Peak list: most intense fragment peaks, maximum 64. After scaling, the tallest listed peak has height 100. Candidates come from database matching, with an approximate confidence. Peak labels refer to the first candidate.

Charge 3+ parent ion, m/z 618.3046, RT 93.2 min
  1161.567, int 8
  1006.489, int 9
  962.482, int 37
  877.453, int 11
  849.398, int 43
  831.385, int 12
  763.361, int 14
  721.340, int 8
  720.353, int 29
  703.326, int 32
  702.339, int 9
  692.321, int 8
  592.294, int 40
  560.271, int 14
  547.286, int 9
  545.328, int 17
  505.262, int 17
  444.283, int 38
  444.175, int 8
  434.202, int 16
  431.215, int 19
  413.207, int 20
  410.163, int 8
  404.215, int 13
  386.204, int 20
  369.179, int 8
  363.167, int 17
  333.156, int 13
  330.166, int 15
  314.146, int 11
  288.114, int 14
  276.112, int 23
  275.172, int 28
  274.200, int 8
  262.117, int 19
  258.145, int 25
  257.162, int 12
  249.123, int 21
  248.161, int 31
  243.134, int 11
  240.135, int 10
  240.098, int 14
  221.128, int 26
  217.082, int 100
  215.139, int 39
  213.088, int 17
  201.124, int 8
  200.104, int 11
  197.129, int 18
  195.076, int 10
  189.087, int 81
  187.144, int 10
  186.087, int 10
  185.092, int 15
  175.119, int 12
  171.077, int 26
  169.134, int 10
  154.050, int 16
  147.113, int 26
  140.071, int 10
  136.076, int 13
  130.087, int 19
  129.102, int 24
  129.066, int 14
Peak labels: y1 147.113, y2 275.172, y3 404.215, y4 505.262, y5 592.294, y6 720.353, y7 849.398, y8 962.482, y10 1161.567, b2 217.082, b3 330.166, b4 431.215, b6 692.321, b7 763.361, y1-H2O 129.102, y1-NH3 130.087, y2-H2O 257.162, y2-NH3 258.145, y3-H2O 386.204, y6-H2O 702.339, y6-NH3 703.326, y7-H2O 831.385, b4-H2O 413.207, b5-H2O 560.271, a2 189.087, int(NA) 186.087, int(IT-CO) 187.144, int(IT-H2O) 197.129, int(AQ) 200.104, int(IT) 215.139, int(TF-CO) 221.128, int(EI) 243.134, int(TF) 249.123, int(FN) 262.117, int(NAQ) 314.146, int(FNA) 333.156, int(TFN) 363.167, int(TFNA) 434.202
Best candidate: SEITFNAQLEQSTEQK
Estimated confidence: 99%
Other candidates: none
PTMs: none; Molecular formula: C78H125N21O31; Calculated mass: 1851.8850 Da; Error: +3.7 ppm; Explained intensity: 71%; Backbone bonds with an ion: 13 of 15; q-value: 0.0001; Observed mass: 1851.892 Da

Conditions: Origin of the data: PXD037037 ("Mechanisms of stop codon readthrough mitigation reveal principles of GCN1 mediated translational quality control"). Organisms in this study: Caenorhabditis elegans and Homo sapiens. The enzyme used for digestion was trypsin. Measured on Q Exactive HF (HCD).